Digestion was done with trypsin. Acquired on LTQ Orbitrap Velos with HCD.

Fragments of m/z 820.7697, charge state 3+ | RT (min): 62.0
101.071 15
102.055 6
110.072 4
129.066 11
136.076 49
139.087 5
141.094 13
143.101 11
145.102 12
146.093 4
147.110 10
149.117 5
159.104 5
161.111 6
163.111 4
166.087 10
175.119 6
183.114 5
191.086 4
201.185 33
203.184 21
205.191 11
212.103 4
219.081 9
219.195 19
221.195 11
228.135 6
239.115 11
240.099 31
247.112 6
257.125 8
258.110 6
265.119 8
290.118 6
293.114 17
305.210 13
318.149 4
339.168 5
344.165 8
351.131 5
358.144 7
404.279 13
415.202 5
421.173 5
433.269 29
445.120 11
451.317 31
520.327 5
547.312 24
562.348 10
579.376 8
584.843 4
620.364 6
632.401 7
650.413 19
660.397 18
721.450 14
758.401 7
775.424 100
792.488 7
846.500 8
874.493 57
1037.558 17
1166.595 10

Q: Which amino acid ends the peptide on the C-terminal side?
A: The residue is lysine (K).

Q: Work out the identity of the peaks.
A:
  101.071 imm. Q
  102.055 imm. E
  136.076 imm. Y
  191.086 M(ox)A-28 internal
  219.081 M(ox)A internal
  228.135 NL internal
  240.099 EQ-18 internal
  247.112 VM(ox) internal
  257.125 QQ internal
  258.110 EQ internal
  265.119 YE-28 internal
  290.118 M(ox)AA internal
  293.114 YE internal
  305.210 tag ion
  318.149 VM(ox)A internal
  421.173 YEQ internal
  433.269 b1
  451.317 y1
  547.312 b2
  562.348 y2-17
  579.376 y2
  632.401 a3
  650.413 y3
  660.397 b3
  721.450 y4
  758.401 b4-17
  775.424 b4
  792.488 y5
  846.500 a5
  874.493 b5
  1037.558 b6
  1166.595 b7

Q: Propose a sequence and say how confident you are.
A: (itraq8)-QNLDVYEQQVM(ox)AAAQK(itraq8)
Estimated confidence: 99%

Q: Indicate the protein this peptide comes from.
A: Biotinidase (Btd, Q5FVF9, Rattus norvegicus), residues 66 to 81.

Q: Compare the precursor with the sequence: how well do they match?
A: -2.7 ppm, based on a calculated m/z of 820.7719.

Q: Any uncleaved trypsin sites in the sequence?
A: No site was missed.

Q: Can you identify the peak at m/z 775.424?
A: m/z 775.424 is b4: the first 4 residues (QNLD), charge 1+.